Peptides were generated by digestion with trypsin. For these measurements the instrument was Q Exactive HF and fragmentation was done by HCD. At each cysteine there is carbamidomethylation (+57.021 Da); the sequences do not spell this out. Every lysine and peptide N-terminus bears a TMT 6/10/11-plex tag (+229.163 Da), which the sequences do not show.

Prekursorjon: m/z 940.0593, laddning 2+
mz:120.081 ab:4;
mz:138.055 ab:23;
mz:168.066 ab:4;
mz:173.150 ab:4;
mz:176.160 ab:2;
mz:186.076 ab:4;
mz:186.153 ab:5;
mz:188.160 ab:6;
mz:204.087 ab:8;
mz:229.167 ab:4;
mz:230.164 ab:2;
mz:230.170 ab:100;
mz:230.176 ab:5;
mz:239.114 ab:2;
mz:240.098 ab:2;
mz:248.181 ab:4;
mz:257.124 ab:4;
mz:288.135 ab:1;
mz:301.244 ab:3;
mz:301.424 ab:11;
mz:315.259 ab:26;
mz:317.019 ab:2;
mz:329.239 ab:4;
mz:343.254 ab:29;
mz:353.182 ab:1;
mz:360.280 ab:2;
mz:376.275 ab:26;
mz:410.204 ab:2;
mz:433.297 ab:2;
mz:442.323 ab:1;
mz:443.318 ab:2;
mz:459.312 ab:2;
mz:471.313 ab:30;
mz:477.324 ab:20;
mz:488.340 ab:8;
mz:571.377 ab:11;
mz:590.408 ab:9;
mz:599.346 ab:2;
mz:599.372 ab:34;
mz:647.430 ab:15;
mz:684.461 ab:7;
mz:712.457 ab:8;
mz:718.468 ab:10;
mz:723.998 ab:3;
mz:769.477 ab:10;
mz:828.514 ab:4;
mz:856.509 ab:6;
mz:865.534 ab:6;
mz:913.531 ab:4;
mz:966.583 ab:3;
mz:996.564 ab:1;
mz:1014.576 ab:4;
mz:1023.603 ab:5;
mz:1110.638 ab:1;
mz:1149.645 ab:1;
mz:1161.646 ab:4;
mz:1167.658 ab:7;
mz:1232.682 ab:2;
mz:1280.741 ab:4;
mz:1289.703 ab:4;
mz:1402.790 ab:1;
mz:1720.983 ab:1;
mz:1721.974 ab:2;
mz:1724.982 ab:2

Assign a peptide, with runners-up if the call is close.
IQQLGSGTFAGLTK [99%]

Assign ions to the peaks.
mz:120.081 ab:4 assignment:immonium F;
mz:138.055 ab:23 assignment:?;
mz:168.066 ab:4 assignment:?;
mz:173.150 ab:4 assignment:?;
mz:176.160 ab:2 assignment:?;
mz:186.076 ab:4 assignment:?;
mz:186.153 ab:5 assignment:?;
mz:188.160 ab:6 assignment:?;
mz:204.087 ab:8 assignment:?;
mz:229.167 ab:4 assignment:?;
mz:230.164 ab:2 assignment:?;
mz:230.170 ab:100 assignment:intact tag;
mz:230.176 ab:5 assignment:?;
mz:239.114 ab:2 assignment:?;
mz:240.098 ab:2 assignment:?;
mz:248.181 ab:4 assignment:?;
mz:257.124 ab:4 assignment:internal QQ;
mz:288.135 ab:1 assignment:?;
mz:301.244 ab:3 assignment:?;
mz:301.424 ab:11 assignment:?;
mz:315.259 ab:26 assignment:a1;
mz:317.019 ab:2 assignment:?;
mz:329.239 ab:4 assignment:?;
mz:343.254 ab:29 assignment:b1;
mz:353.182 ab:1 assignment:?;
mz:360.280 ab:2 assignment:?;
mz:376.275 ab:26 assignment:y1;
mz:410.204 ab:2 assignment:?;
mz:433.297 ab:2 assignment:?;
mz:442.323 ab:1 assignment:?;
mz:443.318 ab:2 assignment:a2;
mz:459.312 ab:2 assignment:y2-18;
mz:471.313 ab:30 assignment:b2;
mz:477.324 ab:20 assignment:y2;
mz:488.340 ab:8 assignment:?;
mz:571.377 ab:11 assignment:a3;
mz:590.408 ab:9 assignment:y3;
mz:599.346 ab:2 assignment:?;
mz:599.372 ab:34 assignment:b3;
mz:647.430 ab:15 assignment:y4;
mz:684.461 ab:7 assignment:a4;
mz:712.457 ab:8 assignment:b4;
mz:718.468 ab:10 assignment:y5;
mz:723.998 ab:3 assignment:?;
mz:769.477 ab:10 assignment:b5;
mz:828.514 ab:4 assignment:a6;
mz:856.509 ab:6 assignment:b6;
mz:865.534 ab:6 assignment:y6;
mz:913.531 ab:4 assignment:b7;
mz:966.583 ab:3 assignment:y7;
mz:996.564 ab:1 assignment:b8-18;
mz:1014.576 ab:4 assignment:b8;
mz:1023.603 ab:5 assignment:y8;
mz:1110.638 ab:1 assignment:y9;
mz:1149.645 ab:1 assignment:y10-18;
mz:1161.646 ab:4 assignment:b9;
mz:1167.658 ab:7 assignment:y10;
mz:1232.682 ab:2 assignment:b10;
mz:1280.741 ab:4 assignment:y11;
mz:1289.703 ab:4 assignment:b11;
mz:1402.790 ab:1 assignment:b12;
mz:1720.983 ab:1 assignment:?;
mz:1721.974 ab:2 assignment:?;
mz:1724.982 ab:2 assignment:?